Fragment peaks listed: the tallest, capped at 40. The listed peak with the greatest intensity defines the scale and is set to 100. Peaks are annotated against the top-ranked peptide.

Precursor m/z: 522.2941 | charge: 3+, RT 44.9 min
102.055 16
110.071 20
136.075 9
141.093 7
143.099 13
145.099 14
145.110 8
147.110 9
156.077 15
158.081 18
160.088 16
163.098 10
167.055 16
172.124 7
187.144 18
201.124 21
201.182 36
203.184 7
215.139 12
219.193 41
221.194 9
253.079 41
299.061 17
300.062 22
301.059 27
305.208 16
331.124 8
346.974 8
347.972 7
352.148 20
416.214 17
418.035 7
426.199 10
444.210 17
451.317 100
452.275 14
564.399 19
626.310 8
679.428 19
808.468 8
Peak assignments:
y1: 451.317
y2: 564.399
y3: 679.428
y4: 808.468
b4: 331.124
b5: 444.210
y5-H2O++: 452.275
b5-H2O: 426.199
b7-H2O: 626.310
a5: 416.214
E immonium: 102.055
Candidate sequences:
  TGDGIVTLEDLK(itraq8) 0.99
Mods: an iTRAQ 8-plex tag on K12; Molecular formula: C61[13C]7H117N16[15N]O24; Calculated monoisotopic mass: 1563.8663 Da; Error: -3.7 ppm; Intensity explained: 33%; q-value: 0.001; Source protein: Putative calcyphosin-like protein (C7M84_011530, A0A3R7Q743); Protein's organism: Penaeus vannamei; Observed mass: 1563.860 Da; Order taken from the database: T1-G4, V6-L8

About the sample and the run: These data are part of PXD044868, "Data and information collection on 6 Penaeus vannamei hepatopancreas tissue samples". Source organism: Penaeus vannamei. Sample details: material: hepatopancreas; treatment: white spot syndrome virus infection; time: 12 h post infection. For digestion, trypsin was used. What were the spectra measured on? Q Exactive HF.